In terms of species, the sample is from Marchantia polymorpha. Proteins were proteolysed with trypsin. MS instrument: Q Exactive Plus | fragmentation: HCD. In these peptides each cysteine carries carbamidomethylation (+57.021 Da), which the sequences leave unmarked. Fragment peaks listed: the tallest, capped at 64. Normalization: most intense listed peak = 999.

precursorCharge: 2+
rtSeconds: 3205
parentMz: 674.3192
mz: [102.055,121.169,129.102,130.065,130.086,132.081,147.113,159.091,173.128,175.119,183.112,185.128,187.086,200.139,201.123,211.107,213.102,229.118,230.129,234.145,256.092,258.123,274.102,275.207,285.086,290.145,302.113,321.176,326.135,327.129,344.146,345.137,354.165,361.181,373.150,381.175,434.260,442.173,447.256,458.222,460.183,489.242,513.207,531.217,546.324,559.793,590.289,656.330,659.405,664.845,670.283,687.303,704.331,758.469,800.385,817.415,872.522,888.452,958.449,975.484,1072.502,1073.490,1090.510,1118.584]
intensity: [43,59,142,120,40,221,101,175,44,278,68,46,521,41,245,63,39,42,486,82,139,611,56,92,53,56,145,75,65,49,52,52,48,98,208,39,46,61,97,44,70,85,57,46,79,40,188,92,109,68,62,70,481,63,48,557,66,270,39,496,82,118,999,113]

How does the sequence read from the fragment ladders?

The precursor ion (m/z 674.3192, charge 2+) has a neutral mass of 1346.624 Da.

From a start of water plus a proton (19.018), the y ions read from the C-terminal end:
y1 175.119: +156.101 = R
y2 290.145: +115.026 = D
y3 361.181: +71.036 = A
y4 489.242: +128.061 = Q
y5 590.289: +101.047 = T
y6 704.331: +114.042 = N
y7 817.415: +113.084 = L/I
y8 888.452: +71.037 = A
y9 975.484: +87.032 = S
y10 1090.510: +115.026 = D
From the last y ion to the intact peptide (MH+): 257.12 = maybe A + W, or E + K, or E + Q; order not shown

Beginning at a proton (1.007), read the b ions from the N-terminus:
b2 258.123: +257.116 = maybe A + W, or E + Q; order not shown
b3 373.150: +115.027 = D
b4 460.183: +87.033 = S
b5 531.217: +71.034 = A

So far the sequence reads {257.116}DSALNTQADR, with masses in place of the unread parts. L stands for leucine or isoleucine, which have the same mass.

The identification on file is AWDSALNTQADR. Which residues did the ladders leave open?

257.116: AW, 257.116 by calculation
Total: 1346.621 Da calculated, 1346.624 Da from the precursor.

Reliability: 99%
Peak identities: 159.091 [imm(W)] | 175.119 [y1] | 185.128 [internal-AL] | 230.129 [a2] | 256.092 [internal-DSA-H2O] | 258.123 [b2] | 274.102 [internal-DSA] | 290.145 [y2] | 302.113 [internal-WD] | 361.181 [y3] | 373.150 [b3] | 442.173 [b4-H2O] | 460.183 [b4] | 489.242 [y4] | 513.207 [b5-H2O] | 531.217 [b5] | 590.289 [y5] | 687.303 [y6-NH3] | 704.331 [y6] | 800.385 [y7-NH3] | 817.415 [y7] | 888.452 [y8] | 958.449 [y9-NH3] | 975.484 [y9] | 1072.502 [y10-H2O] | 1073.490 [y10-NH3] | 1090.510 [y10]